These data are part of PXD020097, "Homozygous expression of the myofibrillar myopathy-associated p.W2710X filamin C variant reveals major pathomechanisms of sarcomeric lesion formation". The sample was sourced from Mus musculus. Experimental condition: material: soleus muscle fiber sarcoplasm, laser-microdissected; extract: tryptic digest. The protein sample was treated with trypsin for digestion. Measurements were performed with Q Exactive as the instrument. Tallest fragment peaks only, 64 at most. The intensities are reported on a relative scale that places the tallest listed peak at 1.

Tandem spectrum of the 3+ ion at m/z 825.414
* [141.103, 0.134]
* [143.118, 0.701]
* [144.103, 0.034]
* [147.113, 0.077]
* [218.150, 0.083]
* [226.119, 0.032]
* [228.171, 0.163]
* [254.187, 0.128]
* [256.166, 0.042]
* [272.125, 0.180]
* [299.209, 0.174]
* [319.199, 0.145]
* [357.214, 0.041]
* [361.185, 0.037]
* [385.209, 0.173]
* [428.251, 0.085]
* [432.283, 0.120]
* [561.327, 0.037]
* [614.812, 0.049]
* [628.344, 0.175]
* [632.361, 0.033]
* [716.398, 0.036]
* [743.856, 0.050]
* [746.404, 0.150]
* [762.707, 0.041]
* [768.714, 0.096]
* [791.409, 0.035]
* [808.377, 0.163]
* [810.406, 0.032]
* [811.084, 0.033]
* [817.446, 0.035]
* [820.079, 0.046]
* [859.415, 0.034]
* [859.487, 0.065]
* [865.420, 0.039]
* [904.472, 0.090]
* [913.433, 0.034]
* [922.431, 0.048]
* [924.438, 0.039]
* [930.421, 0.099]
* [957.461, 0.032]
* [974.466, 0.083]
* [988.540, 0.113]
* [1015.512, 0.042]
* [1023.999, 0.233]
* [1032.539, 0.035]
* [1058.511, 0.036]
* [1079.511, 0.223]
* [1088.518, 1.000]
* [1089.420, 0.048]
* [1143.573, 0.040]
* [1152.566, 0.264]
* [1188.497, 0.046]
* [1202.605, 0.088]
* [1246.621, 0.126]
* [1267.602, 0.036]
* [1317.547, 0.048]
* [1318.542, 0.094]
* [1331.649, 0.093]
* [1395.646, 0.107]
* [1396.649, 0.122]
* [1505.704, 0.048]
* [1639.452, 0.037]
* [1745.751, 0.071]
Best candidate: (cam)-IKEVTERAEDEEEINAELTAK (80%) / none of these (20%)
Observed mass: 2473.220 Da
Explained peaks: 141.10 is b2-H2O^2+, 143.12 is a1, 147.11 is y1, 218.15 is y2, 299.21 is b2, 319.20 is y3, 357.21 is internal KEV, 428.25 is b3, 432.28 is y4, 561.33 is y5, 614.81 is b10^2+, 632.36 is y6, 743.86 is b12^2+, 746.40 is y7, 768.71 is y20^3+, 808.38 is b13^2+, 859.42 is y15^2+, 859.49 is y8, 913.43 is b15-NH3^2+, 957.46 is b16^2+, 974.47 is y17^2+, 988.54 is y9, 1024.00 is y18^2+, 1079.51 is y19-H2O^2+, 1088.52 is y19^2+, 1152.57 is y20^2+, 1246.62 is y11